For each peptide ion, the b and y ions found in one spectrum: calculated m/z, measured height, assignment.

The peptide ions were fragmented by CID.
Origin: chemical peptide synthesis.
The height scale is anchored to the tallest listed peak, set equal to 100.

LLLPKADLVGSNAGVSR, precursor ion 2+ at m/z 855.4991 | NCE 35
<peaks>
mz 262.151 height 1 assignment y(2)
mz 340.259 height 1 assignment b(3)
mz 361.219 height 1 assignment y(3)
mz 374.191 height 1 assignment y(8)++
mz 418.241 height 2 assignment y(4)
mz 437.312 height 1 assignment b(4)
mz 480.267 height 1 assignment y(10)++
mz 482.315 height 1 assignment b(9)++
mz 489.278 height 2 assignment y(5)
mz 554.342 height 1 assignment b(11)++
mz 565.407 height 1 assignment b(5)
mz 573.299 height 1 assignment y(12)++
mz 603.321 height 2 assignment y(6)
mz 611.364 height 2 assignment b(12)++
mz 636.444 height 4 assignment b(6)
mz 637.347 height 5 assignment y(13)++
mz 675.393 height 1 assignment b(14)++
mz 685.873 height 100 assignment y(14)++
mz 690.353 height 6 assignment y(7)
mz 742.415 height 30 assignment y(15)++
mz 747.374 height 26 assignment y(8)
mz 751.471 height 5 assignment b(7)
mz 768.443 height 3 assignment b(16)++
mz 798.957 height 2 assignment y(16)++
mz 846.443 height 21 assignment y(9)
mz 864.555 height 1 assignment b(8)
mz 959.527 height 11 assignment y(10)
mz 963.624 height 7 assignment b(9)
mz 1020.645 height 2 assignment b(10)
mz 1074.554 height 11 assignment y(11)
mz 1107.677 height 1 assignment b(11)
mz 1145.591 height 15 assignment y(12)
mz 1221.720 height 1 assignment b(12)
mz 1273.686 height 2 assignment y(13)
mz 1292.757 height 1 assignment b(13)
mz 1349.779 height 1 assignment b(14)
mz 1370.739 height 14 assignment y(14)
mz 1448.847 height 1 assignment b(15)
mz 1483.823 height 1 assignment y(15)
mz 1535.879 height 1 assignment b(16)
</peaks>

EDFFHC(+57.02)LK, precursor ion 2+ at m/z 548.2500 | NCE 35
<peaks>
mz 245.077 height 1 assignment b(2)
mz 260.197 height 1 assignment y(2)
mz 279.147 height 1 assignment y(4)++
mz 338.640 height 1 assignment b(5)++
mz 352.681 height 1 assignment y(5)++
mz 392.145 height 1 assignment b(3)
mz 418.655 height 1 assignment b(6)++
mz 420.228 height 4 assignment y(3)
mz 426.215 height 9 assignment y(6)++
mz 475.197 height 1 assignment b(7)++
mz 483.729 height 2 assignment y(7)++
mz 539.214 height 100 assignment b(4)
mz 557.286 height 5 assignment y(4)
mz 676.273 height 1 assignment b(5)
mz 704.355 height 3 assignment y(5)
mz 836.303 height 1 assignment b(6)
mz 851.423 height 2 assignment y(6)
mz 949.387 height 2 assignment b(7)
mz 966.450 height 1 assignment y(7)
</peaks>

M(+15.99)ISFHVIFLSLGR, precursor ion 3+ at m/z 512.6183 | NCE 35
<peaks>
mz 173.116 height 1 assignment y(3)++
mz 175.119 height 3 assignment y(1)
mz 232.140 height 3 assignment y(2)
mz 261.127 height 6 assignment b(2)
mz 273.174 height 5 assignment y(5)++
mz 345.224 height 8 assignment y(3)
mz 346.708 height 11 assignment y(6)++
mz 348.159 height 7 assignment b(3)
mz 366.181 height 7 assignment b(6)++
mz 403.250 height 4 assignment y(7)++
mz 422.723 height 30 assignment b(7)++
mz 432.257 height 46 assignment y(4)
mz 495.227 height 100 assignment b(4)
mz 496.257 height 26 assignment b(8)++
mz 521.314 height 7 assignment y(9)++
mz 545.341 height 22 assignment y(5)
mz 552.799 height 8 assignment b(9)++
mz 594.848 height 6 assignment y(10)++
mz 596.315 height 9 assignment b(10)++
mz 638.364 height 43 assignment y(11)++
mz 652.857 height 7 assignment b(11)++
mz 692.409 height 25 assignment y(6)
mz 694.906 height 8 assignment y(12)++
mz 731.354 height 14 assignment b(6)
mz 805.493 height 9 assignment y(7)
mz 844.439 height 9 assignment b(7)
mz 904.561 height 1 assignment y(8)
mz 991.507 height 9 assignment b(8)
mz 1104.591 height 1 assignment b(9)
mz 1191.623 height 1 assignment b(10)
</peaks>